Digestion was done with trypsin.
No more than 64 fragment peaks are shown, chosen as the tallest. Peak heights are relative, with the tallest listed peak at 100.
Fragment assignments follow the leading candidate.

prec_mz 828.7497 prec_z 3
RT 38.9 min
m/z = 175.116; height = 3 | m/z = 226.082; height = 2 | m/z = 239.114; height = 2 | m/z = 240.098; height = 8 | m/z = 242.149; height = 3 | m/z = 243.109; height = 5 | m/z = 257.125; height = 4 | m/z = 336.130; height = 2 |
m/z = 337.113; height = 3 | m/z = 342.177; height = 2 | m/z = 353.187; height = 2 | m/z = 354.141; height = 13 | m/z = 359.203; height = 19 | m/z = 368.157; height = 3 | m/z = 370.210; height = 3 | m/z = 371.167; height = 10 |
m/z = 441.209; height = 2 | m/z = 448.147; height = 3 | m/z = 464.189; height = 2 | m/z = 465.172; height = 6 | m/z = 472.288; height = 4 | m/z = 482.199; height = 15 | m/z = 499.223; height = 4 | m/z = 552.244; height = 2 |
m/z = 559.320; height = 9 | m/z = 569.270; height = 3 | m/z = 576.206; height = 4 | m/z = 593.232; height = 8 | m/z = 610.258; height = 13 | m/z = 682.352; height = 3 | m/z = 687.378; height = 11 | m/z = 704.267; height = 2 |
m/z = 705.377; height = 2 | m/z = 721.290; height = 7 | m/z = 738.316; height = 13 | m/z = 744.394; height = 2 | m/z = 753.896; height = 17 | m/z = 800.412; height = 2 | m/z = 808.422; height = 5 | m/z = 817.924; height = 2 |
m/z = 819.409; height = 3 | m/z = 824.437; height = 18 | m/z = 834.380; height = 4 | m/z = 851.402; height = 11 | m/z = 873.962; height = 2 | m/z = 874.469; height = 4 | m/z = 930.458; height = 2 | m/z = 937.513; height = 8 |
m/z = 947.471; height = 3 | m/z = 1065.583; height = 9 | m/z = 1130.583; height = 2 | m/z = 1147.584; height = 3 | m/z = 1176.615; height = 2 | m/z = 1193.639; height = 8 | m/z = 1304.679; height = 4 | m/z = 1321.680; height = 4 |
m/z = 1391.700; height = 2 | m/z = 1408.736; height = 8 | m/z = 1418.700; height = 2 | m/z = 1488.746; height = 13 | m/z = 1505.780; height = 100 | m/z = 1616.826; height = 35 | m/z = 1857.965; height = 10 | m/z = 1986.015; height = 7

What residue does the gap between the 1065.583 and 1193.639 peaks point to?
The residue matching the gap of 128.056 is glutamine (Q), residue mass 128.059.

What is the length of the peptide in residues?
Length: 21 residues.

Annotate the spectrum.
- y1 +R, 175.116
- y3 +PS, 359.203
- y4 +L, 472.288
- y5 +S, 559.320
- y6 +Q, 687.378
- y7 +H, 824.437
- y8 +L, 937.513
- y9 +Q, 1065.583
- y10 +Q, 1193.639
- y12 +SQ, 1408.736
- y13 +P, 1505.780
- y15^2+ +LQ, 873.962
- b2 +[-17.0265]-QQ, 240.098
- b3 +N, 354.141
- b4 +Q, 482.199
- b5 +Q, 610.258
- b6 +Q, 738.316
- b7 +L, 851.402
- y3-17, 342.177
- y10-17, 1176.615
- y11-17, 1304.679
- y12-17, 1391.700
- y13-17, 1488.746
- y13-18^2+, 744.394
- y14-17, 1616.826
- y14-18^2+, 808.422
- y16-17, 1857.965
- y17-17, 1986.015
- b3-18, 336.130
- b3-17, 337.113
- b4-18, 464.189
- b4-17, 465.172
- b5-17, 593.232
- b6-17, 721.290
- b7-17, 834.380
- internal QL, 242.149
- internal QN, 243.109
- internal QQ, 257.125
- internal QQL, 370.210
- internal QNQ, 371.167
- internal QPSQ, 441.209
- internal QNQQ, 499.223
- internal PSQQQ, 569.270
- internal PSQQQL, 682.352

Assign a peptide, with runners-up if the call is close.
[-17.0265]-QQNQQQLQPSQQQLHQSLPSR
Confidence: high, 99%

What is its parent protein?
Spermatogenesis-associated protein 20-like TRX domain-containing protein (SMACR_06007, A0A8S8ZDQ0), residues 25 to 45.